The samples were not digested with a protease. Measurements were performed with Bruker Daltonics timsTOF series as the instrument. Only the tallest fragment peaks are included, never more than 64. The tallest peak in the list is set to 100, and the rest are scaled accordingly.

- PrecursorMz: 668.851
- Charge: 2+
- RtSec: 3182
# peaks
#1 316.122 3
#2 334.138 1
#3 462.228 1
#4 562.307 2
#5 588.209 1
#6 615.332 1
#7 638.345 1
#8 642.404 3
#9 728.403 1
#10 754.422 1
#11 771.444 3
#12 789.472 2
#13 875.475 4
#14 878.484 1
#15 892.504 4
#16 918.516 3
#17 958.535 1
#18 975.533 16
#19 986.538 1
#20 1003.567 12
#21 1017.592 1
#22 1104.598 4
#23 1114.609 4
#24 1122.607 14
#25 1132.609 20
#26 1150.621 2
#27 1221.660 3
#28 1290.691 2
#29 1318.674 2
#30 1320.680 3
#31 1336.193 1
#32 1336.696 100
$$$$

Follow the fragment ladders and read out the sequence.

With a charge of 2+, the precursor at m/z 668.851 amounts to 1335.687 Da as a neutral molecule.

y ladder, starting at 19.018 for water plus a proton, read from the C-terminus:
y2 334.138: +315.120 = a gap that fits E + W (order open)
y3 462.228: +128.090 = K
y? 878.484: +416.256 = a gap, left open
y? 975.533: +97.049 = P
y? 1122.607: +147.074 = F
y? 1221.660: +99.053 = V
Gap between the last y ion and the whole peptide (MH+): 115.03 = D

From a start of one proton (1.007), the b ions read from the N-terminal end:
b? 615.332: +614.325 = a gap, left open
b? 728.403: +113.071 = L/I
b? 875.475: +147.072 = F
b? 1003.567: +128.092 = K
b? 1132.609: +129.042 = E
From: last b ion; to: whole peptide (MH+ - H2O); difference: 186.08 = W

From b 615.332, y 878.484 and the neutral mass: 156.11 = R

The peptide DVFPRLFKEW is the match, with a theoretical mass of 1335.698 Da. Note that the steps do not separate L from I.

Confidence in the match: 0.99
Explained peaks: 334.138 = y2; 462.228 = y3; 878.484 = y6; 975.533 = y7; 1122.607 = y8; 1221.660 = y9; 615.332 = b5; 728.403 = b6; 875.475 = b7; 1003.567 = b8; 1132.609 = b9; 316.122 = y2-H2O; 1104.598 = y8-H2O; 986.538 = b8-NH3; 1114.609 = b9-H2O; 1336.696 = parent; 642.404 = int(PRLFK); 771.444 = int(PRLFKE)